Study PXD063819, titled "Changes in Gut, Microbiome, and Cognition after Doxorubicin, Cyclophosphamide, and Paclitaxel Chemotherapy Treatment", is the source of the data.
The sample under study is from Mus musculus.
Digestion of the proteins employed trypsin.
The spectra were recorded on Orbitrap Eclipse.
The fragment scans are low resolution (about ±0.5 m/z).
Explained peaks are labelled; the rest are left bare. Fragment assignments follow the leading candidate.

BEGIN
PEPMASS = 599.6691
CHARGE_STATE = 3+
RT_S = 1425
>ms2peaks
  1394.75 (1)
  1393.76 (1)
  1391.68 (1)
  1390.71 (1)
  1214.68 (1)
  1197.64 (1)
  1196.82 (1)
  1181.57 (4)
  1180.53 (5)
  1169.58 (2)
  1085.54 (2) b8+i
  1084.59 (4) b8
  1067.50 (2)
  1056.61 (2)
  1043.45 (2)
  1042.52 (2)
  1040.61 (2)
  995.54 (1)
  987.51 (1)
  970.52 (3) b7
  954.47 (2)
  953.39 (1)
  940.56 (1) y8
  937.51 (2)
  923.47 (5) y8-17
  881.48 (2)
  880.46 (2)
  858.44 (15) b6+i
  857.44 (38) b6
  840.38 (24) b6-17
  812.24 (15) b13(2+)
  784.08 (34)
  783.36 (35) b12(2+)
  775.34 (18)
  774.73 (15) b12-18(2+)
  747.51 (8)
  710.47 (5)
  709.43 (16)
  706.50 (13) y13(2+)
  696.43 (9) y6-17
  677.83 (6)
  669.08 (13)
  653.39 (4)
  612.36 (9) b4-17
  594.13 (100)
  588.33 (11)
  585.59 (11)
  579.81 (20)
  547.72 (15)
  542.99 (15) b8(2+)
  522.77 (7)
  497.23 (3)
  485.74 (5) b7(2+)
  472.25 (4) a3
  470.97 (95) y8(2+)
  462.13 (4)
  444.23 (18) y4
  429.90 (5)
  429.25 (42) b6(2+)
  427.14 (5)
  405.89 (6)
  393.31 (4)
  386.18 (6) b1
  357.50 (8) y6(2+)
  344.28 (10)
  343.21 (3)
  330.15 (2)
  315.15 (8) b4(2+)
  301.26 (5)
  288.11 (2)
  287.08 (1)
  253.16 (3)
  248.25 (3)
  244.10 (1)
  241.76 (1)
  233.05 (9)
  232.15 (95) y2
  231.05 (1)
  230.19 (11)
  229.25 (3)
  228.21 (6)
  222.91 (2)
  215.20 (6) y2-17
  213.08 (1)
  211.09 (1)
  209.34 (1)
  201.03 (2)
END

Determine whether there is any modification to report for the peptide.
Yes, the peptide has a TMT 6/10/11-plex tag on the N-terminus.

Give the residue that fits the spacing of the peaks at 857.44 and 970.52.
That is a gap of 113.08, so it matches leucine or isoleucine (L/I) (residue mass 113.08).

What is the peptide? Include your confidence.
[+229.1629]-RGGELDINLRPDGR - 99%

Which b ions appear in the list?
b1, b4, b6, b7, b8, b12 and b13.

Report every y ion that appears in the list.
y2, y4, y6, y8 and y13.